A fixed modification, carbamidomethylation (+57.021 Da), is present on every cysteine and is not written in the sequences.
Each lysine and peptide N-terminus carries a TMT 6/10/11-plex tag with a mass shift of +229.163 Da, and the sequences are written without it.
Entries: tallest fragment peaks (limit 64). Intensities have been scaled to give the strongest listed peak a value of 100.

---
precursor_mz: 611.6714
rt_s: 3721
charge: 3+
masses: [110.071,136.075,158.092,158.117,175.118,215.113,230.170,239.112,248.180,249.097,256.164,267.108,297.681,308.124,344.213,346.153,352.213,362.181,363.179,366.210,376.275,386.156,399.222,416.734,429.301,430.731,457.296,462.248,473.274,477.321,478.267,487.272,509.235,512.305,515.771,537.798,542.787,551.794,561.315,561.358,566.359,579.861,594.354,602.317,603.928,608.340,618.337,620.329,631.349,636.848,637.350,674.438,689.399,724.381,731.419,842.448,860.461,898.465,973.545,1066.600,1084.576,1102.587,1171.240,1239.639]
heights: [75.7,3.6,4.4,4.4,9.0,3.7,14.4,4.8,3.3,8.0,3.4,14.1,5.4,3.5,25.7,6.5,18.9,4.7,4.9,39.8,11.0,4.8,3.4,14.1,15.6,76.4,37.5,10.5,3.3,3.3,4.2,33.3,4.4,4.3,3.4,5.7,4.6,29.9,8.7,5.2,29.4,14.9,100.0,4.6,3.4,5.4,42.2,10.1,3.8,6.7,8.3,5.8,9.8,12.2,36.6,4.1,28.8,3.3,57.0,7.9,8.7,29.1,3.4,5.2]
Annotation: y1 +R 175.118, y3 +MG 363.179, y4 +V 462.248, y5 +V 561.315, y6 +G 618.337, y11 1239.639, y11^2 620.329, b1 +N 344.213, b2 +L 457.296, b3 +H 594.354, b3^2 297.681, b4 +H 731.419, b4^2 366.210, b5 +E 860.461, b5^2 430.731, b6 +L 973.545, b6^2 487.272, b7 +E 1102.587, b7^2 551.794, b8^2 +L 608.340, b9^2 +G 636.848, y1-17 158.092, y2-17 215.113, y3-17 346.153, b5-18 842.448, b6-18^2 478.267, b7-18 1084.576, b7-18^2 542.787, a2 429.301, a3 566.359, HE-28 internal 239.112, HE-18 internal 249.097, GVV internal 256.164, HE internal 267.108, ELGV internal 399.222, HELE internal 509.235, immonium H 110.071, intact tag 230.170, b9^2+i 637.350
First choice: NLHHELELGVVMGR - 0.99
PTMs: only the fixed ones
Monoisotopic mass: 1831.9930 Da
Precursor mass error: -0.3 ppm
Explained intensity: 83%
Backbone bonds with an ion: 12 of 13
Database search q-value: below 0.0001
Organism: Felis catus
Observed mass: 1831.992 Da

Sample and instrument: Sample from Felis catus. Experimental condition: material: kidney cortex. Enzyme used for proteolysis: trypsin. Recorded on Orbitrap Fusion Lumos.